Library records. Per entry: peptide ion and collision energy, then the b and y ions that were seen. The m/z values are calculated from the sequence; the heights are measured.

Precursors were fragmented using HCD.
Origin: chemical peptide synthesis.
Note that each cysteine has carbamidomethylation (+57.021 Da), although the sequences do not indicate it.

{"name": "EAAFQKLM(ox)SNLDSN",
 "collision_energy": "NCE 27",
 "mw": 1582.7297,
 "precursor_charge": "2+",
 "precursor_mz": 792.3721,
 "x": [133.061, 201.087, 220.093, 272.124, 335.120, 419.193, 448.204, 519.250, 547.251, 562.247, 568.774, 625.316, 649.279, 656.814, 675.346, 682.829, 692.332, 726.345, 788.430, 796.314, 909.398, 935.466, 1022.498, 1037.493, 1136.541, 1165.552, 1249.625, 1312.620, 1364.651, 1383.657],
 "rel_int": [77, 52, 100, 71, 48, 21, 20, 3, 27, 9, 16, 27, 21, 16, 13, 20, 5, 19, 37, 14, 10, 48, 12, 37, 23, 31, 26, 15, 31, 7],
 "assignment": ["y1", "b2", "y2", "b3", "y3", "b4", "y4", "y9^2", "b5", "y5", "b10^2", "b11^2", "y6", "y11^2", "b6", "b12^2", "y12^2", "b13^2", "b7", "y7", "y8", "b8", "b9", "y9", "b10", "y10", "b11", "y11", "b12", "y12"]}

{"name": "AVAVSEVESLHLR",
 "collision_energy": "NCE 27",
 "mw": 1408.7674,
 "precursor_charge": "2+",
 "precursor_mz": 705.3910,
 "x": [171.113, 175.119, 242.150, 288.203, 341.218, 425.262, 427.248, 428.250, 491.769, 535.285, 538.346, 557.293, 584.820, 618.335, 620.338, 625.378, 656.361, 669.872, 754.421, 785.404, 853.489, 982.532, 1069.564, 1122.579, 1168.632, 1235.663, 1239.669],
 "rel_int": [27, 7, 66, 7, 15, 13, 1, 5, 2, 19, 6, 9, 21, 3, 41, 17, 4, 3, 33, 2, 28, 23, 100, 3, 18, 2, 20],
 "assignment": ["b2", "y1", "b3", "y2", "b4", "y3", "y7^2", "b5", "y8^2", "y9^2", "y4", "b6", "y10^2", "b12^2", "y11^2", "y5", "b7", "y12^2", "y6", "b8", "y7", "y8", "y9", "b11", "y10", "b12", "y11"]}

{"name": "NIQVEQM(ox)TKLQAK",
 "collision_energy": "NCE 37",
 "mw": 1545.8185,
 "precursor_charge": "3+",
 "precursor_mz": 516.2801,
 "x": [147.113, 218.150, 228.134, 230.150, 346.208, 356.193, 418.239, 459.293, 482.268, 546.790, 587.388, 596.324, 688.435, 835.471, 1092.572],
 "rel_int": [100, 72, 79, 12, 33, 11, 9, 51, 25, 25, 32, 25, 51, 30, 30],
 "assignment": ["y1", "y2", "b2", "y4^2", "y3", "b3", "y7^2", "y4", "y8^2", "y9^2", "y5", "y10^2", "y6", "y7", "y9"]}

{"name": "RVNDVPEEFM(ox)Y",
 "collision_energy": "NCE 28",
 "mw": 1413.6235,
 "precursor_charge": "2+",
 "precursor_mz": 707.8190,
 "x": [182.081, 329.117, 405.709, 470.230, 476.185, 485.247, 543.764, 584.315, 617.282, 681.368, 810.410, 831.323, 939.453, 1086.521, 1233.557],
 "rel_int": [5, 30, 2, 10, 10, 49, 5, 100, 2, 2, 19, 32, 66, 36, 5],
 "assignment": ["y1", "y2", "b7^2", "b8^2", "y3", "b4", "b9^2", "b5", "b10^2", "b6", "b7", "y6", "b8", "b9", "b10"]}

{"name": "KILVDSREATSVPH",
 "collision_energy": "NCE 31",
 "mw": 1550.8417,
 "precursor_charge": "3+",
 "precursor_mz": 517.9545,
 "x": [156.077, 242.186, 253.130, 352.198, 355.270, 439.230, 492.249, 506.793, 549.762, 557.317, 569.366, 599.297, 600.833, 650.367, 655.839, 698.893, 712.381, 1200.658],
 "rel_int": [37, 8, 100, 2, 3, 1, 43, 1, 7, 2, 11, 18, 13, 9, 60, 2, 23, 1],
 "assignment": ["y1", "b2", "y2", "y3", "b3", "y4", "y9^2", "b9^2", "y10^2", "b10^2", "b5", "y11^2", "b11^2", "b12^2", "y12^2", "b13^2", "y13^2", "b11"]}

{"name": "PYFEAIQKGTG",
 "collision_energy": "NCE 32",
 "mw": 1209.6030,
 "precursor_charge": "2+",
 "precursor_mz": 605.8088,
 "x": [261.123, 362.203, 408.192, 490.262, 517.769, 537.234, 568.293, 603.346, 608.271, 674.383, 721.356, 803.426, 950.494, 1113.557],
 "rel_int": [100, 42, 24, 27, 14, 28, 14, 23, 34, 41, 16, 31, 73, 33],
 "assignment": ["b2", "y4", "b3", "y5", "b9^2", "b4", "b10^2", "y6", "b5", "y7", "b6", "y8", "y9", "y10"]}

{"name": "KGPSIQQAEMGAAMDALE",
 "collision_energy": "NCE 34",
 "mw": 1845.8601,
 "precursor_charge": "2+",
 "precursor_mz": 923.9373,
 "x": [148.060, 186.124, 261.145, 332.182, 370.208, 470.248, 483.293, 535.769, 564.279, 599.798, 611.351, 635.316, 700.837, 739.410, 758.350, 810.447, 939.489, 1070.530, 1127.551, 1198.589, 1269.626, 1400.666],
 "rel_int": [32, 6, 67, 4, 10, 21, 21, 15, 100, 58, 21, 27, 4, 18, 9, 28, 50, 26, 17, 26, 25, 3],
 "assignment": ["y1", "b2", "y2", "y3", "b4", "b9^2", "b5", "b10^2", "b11^2", "b12^2", "b6", "b13^2", "b14^2", "b7", "b15^2", "b8", "b9", "b10", "b11", "b12", "b13", "b14"]}

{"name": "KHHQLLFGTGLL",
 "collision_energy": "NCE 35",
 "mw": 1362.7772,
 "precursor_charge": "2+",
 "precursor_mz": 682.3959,
 "x": [132.102, 245.186, 266.161, 403.220, 452.761, 481.272, 531.279, 531.796, 560.307, 616.849, 644.363, 757.447, 904.515, 961.537, 1098.631, 1119.606, 1232.690],
 "rel_int": [60, 55, 50, 25, 34, 34, 17, 31, 100, 36, 48, 72, 46, 21, 11, 74, 13],
 "assignment": ["y1", "y2", "b2", "b3", "b7^2", "b8^2", "b4", "b9^2", "b10^2", "b11^2", "b5", "b6", "b7", "b8", "y10", "b10", "b11"]}

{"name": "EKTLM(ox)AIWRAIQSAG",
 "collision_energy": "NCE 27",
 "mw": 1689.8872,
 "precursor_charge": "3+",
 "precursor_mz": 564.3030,
 "x": [147.076, 234.108, 258.145, 362.167, 402.220, 546.288, 573.310, 608.829, 665.371, 690.349, 729.400, 772.916, 808.435, 888.469],
 "rel_int": [35, 18, 4, 4, 6, 6, 10, 25, 57, 18, 74, 100, 7, 17],
 "assignment": ["y2", "y3", "b2", "y4", "b7^2", "y6", "b9^2", "b10^2", "b11^2", "b6", "b12^2", "b13^2", "b14^2", "y8"]}